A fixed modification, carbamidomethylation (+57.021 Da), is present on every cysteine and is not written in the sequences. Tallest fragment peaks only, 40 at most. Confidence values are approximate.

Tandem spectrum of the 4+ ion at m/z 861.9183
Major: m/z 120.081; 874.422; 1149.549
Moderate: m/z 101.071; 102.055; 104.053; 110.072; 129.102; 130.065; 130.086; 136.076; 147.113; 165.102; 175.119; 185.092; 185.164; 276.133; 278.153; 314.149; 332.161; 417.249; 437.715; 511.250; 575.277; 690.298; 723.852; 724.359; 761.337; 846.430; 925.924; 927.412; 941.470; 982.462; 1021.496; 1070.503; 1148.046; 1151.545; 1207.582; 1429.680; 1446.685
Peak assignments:
ion	m/z
y1	147.11
y2	278.15
y8	941.47
y9	1070.50
y10	1207.58
b5	690.30
b6	761.34
b7	874.42
b7 2+	437.72
b8	1021.50
b8 2+	511.25
b9	1149.55
b9 2+	575.28
y1-H2O	129.10
y1-NH3	130.09
y13-H2O	1446.69
y13-H2O 2+	723.85
a7	846.43
int(PS)	185.09
int(FQ)	276.13
int(PSF-H2O)	314.15
int(PSF)	332.16
Q immonium	101.07
E immonium	102.06
M immonium	104.05
H immonium	110.07
F immonium	120.08
y13-H2O 2+ 13C	724.36
Likeliest peptide: FRCPEAIFQPSFLGIESSGIHETTFNSIMK selected as M+1 (strong)
Chemical formula: C155H235N39O46S2; Theoretical neutral mass: 3442.6690 Da; Share of listed intensity explained: 75%; From protein: Beta-actin-like protein 2 (ACTBL2, Q562R1); Taxon: Homo sapiens; Precursor neutral mass: 3443.644 Da (M+1 peak); Stretches of unproven order: F1-E5, P10-I20, T23-I28

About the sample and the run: The sample was obtained from Homo sapiens. The sample: strain: primary erythroid progenitor (CFU-E) cells; material: whole cell lysate; clinical group: healthy donor; treatment: unstimulated, growth factor deprived; method: label-free LC-MS/MS, Q Exactive. enzyme=trypsin. Fragmentation method: HCD.